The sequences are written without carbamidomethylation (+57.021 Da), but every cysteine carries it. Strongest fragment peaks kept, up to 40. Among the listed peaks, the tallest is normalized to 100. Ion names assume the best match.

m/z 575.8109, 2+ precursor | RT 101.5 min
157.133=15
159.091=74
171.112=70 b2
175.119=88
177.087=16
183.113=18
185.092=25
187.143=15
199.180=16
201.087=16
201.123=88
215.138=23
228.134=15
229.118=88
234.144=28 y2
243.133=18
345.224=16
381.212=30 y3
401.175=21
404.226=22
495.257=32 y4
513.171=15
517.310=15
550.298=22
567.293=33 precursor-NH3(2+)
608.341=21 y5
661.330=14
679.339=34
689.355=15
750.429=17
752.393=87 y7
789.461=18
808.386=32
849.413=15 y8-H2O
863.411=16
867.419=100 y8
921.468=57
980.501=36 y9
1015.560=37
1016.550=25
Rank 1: GLLDGSLNFSK (prob. 99%)
Chemical formula: C51H83N13O17 | Monoisotopic mass: 1149.6030 Da | Precursor error: +3.7 ppm | Intensity explained: 34% | Observed mass: 1149.607 Da | Order not fixed by the main ion series: G1-L2, G5-S6, S10-K11
Likely co-fragmented peptide: VELEEFLDR [z=2] - y1 (175.119), b2 (229.118), y4 (550.298), y5 (679.339), y6 (808.386), y7 (921.468)

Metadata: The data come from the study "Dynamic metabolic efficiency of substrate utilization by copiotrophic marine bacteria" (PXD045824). The study's record names Alteromonas macleodii and Ruegeria pomeroyi DSS-3. Protein extracts, tryptic digest; trap and C18 Reprosil-Gold nanoLC column, 190 min formic acid/acetonitrile gradient; Orbitrap Fusion, orbitrap MS1 at 240000 resolution, data-dependent ion-trap MS/MS, label-free. The sample: strain: DSS-3; material: cells; medium: acetate. Proteins were subjected to digestion with trypsin. MS used: Orbitrap Fusion.